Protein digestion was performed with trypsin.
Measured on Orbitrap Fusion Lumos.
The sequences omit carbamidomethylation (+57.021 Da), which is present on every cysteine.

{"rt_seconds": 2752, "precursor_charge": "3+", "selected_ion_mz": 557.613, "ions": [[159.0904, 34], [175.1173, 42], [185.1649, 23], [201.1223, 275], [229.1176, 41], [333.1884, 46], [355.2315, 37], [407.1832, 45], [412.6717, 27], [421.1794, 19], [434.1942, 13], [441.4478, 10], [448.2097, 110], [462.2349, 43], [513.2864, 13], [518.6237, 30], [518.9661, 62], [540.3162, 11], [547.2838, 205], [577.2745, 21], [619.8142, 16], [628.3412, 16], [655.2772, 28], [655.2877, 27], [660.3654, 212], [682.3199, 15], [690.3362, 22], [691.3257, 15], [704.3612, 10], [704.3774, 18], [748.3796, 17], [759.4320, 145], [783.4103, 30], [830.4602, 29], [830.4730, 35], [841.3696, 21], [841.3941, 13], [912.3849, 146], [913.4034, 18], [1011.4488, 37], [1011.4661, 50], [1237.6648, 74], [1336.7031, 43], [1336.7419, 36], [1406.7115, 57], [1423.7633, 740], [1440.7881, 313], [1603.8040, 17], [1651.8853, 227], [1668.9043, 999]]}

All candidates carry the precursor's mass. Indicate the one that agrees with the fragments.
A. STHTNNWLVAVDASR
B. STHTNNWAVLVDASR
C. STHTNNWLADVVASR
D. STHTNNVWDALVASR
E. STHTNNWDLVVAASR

B, namely STHTNNWAVLVDASR.

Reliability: very strong
Ion assignments:
- 175.1173: y1
- 333.1884: y3
- 448.2097: y4
- 547.2838: y5
- 660.3654: y6
- 759.4320: y7
- 830.4730: y8
- 655.2772: b6
- 841.3696: b7
- 421.1794: b7++
- 912.3849: b8
- 1011.4661: b9
- 412.6717: b7-NH3++
- 159.0904: immonium W